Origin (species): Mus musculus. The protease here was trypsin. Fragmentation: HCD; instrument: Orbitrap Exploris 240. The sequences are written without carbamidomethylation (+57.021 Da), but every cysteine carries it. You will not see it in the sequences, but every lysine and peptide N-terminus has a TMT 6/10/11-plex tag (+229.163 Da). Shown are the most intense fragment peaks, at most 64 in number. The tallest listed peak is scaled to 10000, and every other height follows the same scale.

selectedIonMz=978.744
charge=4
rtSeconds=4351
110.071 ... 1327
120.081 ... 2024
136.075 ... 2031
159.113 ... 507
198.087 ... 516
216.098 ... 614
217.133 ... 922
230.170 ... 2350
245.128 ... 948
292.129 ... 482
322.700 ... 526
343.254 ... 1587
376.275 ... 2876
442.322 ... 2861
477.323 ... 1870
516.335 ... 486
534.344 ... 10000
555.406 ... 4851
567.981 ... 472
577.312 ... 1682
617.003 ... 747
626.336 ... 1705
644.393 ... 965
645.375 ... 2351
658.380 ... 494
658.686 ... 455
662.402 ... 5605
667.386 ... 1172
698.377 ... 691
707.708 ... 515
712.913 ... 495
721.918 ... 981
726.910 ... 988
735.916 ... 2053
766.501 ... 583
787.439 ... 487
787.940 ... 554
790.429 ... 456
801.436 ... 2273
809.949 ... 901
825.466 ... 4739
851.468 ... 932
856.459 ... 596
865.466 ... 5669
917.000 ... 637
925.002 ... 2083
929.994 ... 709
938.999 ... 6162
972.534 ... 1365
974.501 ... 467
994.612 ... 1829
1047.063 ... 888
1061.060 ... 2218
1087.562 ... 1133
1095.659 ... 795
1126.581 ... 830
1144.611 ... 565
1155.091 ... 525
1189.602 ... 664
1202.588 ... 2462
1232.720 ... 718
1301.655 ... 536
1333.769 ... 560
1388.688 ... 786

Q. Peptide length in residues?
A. A total of 31 residues.

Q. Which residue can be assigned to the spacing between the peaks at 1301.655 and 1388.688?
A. Gap 87.033: serine (S), residue mass 87.032.

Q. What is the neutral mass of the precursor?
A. Neutral mass = 4 × (m/z − 1.00728) = 3910.947 Da.

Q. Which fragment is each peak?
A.
110.07 → immonium H
120.08 → immonium F
136.08 → immonium Y
198.09 → internal SQ-18
216.10 → internal SQ
217.13 → internal FP-28
230.17 → intact tag
245.13 → internal FP
292.13 → internal YQ
322.70 → y4-18(2+)
343.25 → b1
376.28 → y1
442.32 → b2
477.32 → y2
516.34 → y3-18
534.34 → y3
555.41 → b3
577.31 → b14(3+)
626.34 → b15(3+)
644.39 → y4-18
645.38 → y4-17
658.38 → b11-18(2+)
658.69 → b16(3+)
662.40 → y4
667.39 → b11(2+)
707.71 → b17(3+)
726.91 → b12-18(2+)
735.92 → b12(2+)
766.50 → b6
801.44 → b13(2+)
825.47 → y5
856.46 → b14-18(2+)
865.47 → b14(2+)
929.99 → b15-18(2+)
939.00 → b15(2+)
972.53 → y6
994.61 → b8
1061.06 → b17(2+)
1087.56 → y7
1095.66 → b9
1126.58 → b18(2+)
1155.09 → b19(2+)
1189.60 → b20-18(2+)
1202.59 → y8
1232.72 → b10
1301.66 → y9
1333.77 → b11
1388.69 → y10

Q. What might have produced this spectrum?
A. LVLPGGIDTHTHMQFPFMGSQSVDDFYQGTK - 99%

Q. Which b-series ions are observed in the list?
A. b1, b2, b3, b6, b8, b9, b10, b11, b12, b13, b14, b15, b16, b17, b18 and b19.

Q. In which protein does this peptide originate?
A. Dihydropyrimidinase (Dpys, Q9EQF5), residues 58 to 88.

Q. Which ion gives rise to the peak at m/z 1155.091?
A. m/z: 1155.091 | Ion: b19(2+) | Description: the first 19 residues (LVLPGGIDTHTHMQFPFMG), charge 2+

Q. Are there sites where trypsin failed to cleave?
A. Missed sites: 0.